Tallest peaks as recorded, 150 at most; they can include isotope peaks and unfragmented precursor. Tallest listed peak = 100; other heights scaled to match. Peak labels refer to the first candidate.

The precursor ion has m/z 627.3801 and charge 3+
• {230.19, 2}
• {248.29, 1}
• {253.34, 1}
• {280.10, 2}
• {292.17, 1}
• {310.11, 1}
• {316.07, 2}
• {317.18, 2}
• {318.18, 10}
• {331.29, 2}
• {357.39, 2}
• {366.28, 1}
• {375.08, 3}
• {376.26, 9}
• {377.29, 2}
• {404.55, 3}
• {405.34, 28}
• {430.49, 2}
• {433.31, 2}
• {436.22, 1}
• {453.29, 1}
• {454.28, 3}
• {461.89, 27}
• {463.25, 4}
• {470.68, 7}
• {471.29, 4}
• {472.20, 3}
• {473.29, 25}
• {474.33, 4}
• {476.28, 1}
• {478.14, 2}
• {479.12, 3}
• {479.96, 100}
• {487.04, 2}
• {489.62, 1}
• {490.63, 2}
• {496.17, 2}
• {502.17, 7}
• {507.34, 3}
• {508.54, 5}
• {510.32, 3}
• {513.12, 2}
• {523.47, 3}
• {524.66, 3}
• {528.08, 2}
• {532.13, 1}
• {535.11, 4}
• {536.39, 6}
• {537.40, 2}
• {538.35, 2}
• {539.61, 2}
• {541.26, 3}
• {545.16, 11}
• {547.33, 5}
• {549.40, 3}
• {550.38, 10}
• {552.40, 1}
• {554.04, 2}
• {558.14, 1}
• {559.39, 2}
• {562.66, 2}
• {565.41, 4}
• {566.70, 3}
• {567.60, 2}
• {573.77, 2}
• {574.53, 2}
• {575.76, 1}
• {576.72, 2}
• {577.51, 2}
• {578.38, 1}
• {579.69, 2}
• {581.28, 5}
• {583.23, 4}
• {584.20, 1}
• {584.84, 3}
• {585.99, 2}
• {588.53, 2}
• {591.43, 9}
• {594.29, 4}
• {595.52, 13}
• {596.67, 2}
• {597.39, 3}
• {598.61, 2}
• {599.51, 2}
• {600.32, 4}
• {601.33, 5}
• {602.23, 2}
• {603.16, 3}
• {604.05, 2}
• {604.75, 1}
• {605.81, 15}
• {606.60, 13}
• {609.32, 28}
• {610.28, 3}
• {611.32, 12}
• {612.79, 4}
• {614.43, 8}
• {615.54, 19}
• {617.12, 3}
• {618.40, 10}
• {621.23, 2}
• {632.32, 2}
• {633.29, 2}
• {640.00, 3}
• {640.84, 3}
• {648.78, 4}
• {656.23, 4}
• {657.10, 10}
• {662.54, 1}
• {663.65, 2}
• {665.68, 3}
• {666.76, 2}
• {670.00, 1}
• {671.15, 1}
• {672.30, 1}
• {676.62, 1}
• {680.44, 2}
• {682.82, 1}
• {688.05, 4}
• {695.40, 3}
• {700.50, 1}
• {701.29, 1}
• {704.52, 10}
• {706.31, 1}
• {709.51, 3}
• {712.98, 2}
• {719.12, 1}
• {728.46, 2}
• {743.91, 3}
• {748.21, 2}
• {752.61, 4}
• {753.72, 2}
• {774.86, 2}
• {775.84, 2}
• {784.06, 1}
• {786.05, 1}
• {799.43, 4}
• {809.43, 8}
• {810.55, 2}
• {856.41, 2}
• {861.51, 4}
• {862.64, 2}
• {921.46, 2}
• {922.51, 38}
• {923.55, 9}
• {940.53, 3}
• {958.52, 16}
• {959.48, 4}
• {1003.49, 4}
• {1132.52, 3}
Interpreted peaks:
  479.96 y7²⁺
  922.51 b7
  405.34 b6²⁺
  609.32 b10²⁺
  461.89 b7²⁺
  958.52 y7
  611.32 a5
  657.10 b11-H2O²⁺
  550.38 y3
  923.55 b7 iso1
  376.26 y1
  809.43 b6
  536.39 y8²⁺
  861.51 y6
  959.48 y7 iso1
  463.25 y2
  510.32 b8²⁺
  862.64 y6 iso1
  810.55 b6 iso1
  377.29 y1 iso1
Leading candidate: [TMT6plex]-TPGPGK[Acetyl]LPPTLSSK[TMT6plex] (0.99)
Modified residues: a TMT 6/10/11-plex tag on the N-terminus, acetylation on K6 and a TMT 6/10/11-plex tag on K14; Chemical formula: C80[13C]8H148N18[15N]2O24; Calculated mass: 1879.1184 Da; Mass error: +0.0 ppm; Cleavages seen: 7 of 13; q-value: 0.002; Species: Homo sapiens; Neutral mass: 1879.118 Da

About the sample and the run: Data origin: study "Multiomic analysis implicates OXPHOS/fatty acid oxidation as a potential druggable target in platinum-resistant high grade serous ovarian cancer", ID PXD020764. Sample from Homo sapiens. Recorded for this sample: material: cells; health: high grade serous ovarian cancer; extract: acetyl-lysine peptide enrichment (acetylome); multiplexed conditions: cell line pairs (platinum-sensitive and resistant), carboplatin 8 h, 24 h or vehicle, plus bridge channel. Proteins were proteolysed with trypsin. Instrument: Orbitrap Fusion, CID. Fragment tolerance: 0.5 m/z.